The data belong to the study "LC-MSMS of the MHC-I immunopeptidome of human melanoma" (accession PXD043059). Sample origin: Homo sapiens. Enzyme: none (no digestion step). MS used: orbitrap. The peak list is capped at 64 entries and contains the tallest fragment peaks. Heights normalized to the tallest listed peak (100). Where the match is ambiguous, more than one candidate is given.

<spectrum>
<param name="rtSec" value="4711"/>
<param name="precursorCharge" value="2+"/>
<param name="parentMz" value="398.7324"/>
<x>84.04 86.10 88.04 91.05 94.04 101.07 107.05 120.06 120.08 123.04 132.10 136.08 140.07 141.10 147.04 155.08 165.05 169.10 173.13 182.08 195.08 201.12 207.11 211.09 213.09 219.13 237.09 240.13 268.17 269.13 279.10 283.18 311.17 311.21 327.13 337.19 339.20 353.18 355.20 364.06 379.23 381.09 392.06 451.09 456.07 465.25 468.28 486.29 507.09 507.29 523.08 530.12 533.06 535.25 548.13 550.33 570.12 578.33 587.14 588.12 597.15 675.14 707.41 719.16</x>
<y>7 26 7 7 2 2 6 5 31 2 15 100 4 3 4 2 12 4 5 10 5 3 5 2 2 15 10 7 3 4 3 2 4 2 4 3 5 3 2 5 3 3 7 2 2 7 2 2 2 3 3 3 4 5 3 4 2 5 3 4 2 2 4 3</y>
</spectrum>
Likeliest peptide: APAAPGLSL, high, 99%
Modified residues: none | Chemical formula: C36H61N9O11 | Intensity explained: 27% | Order not shown by the fragments: A1-P2, P5-G6
Interpreted peaks: 86.10: imm L/I, 132.10: y1, 219.13: y2, 240.13: b3, 465.25: b6, 578.33: b7, 339.20: internal-APGL, 169.10: b2, 311.17: b4, 707.41: y8-18, 268.17: internal-PGL, 141.10: a2, 507.29: internal-PAAPGL, 337.19: internal-PAAP, 201.12: y2-18, 486.29: y5, 468.28: y5-18, 355.20: internal-PGLS, 283.18: a4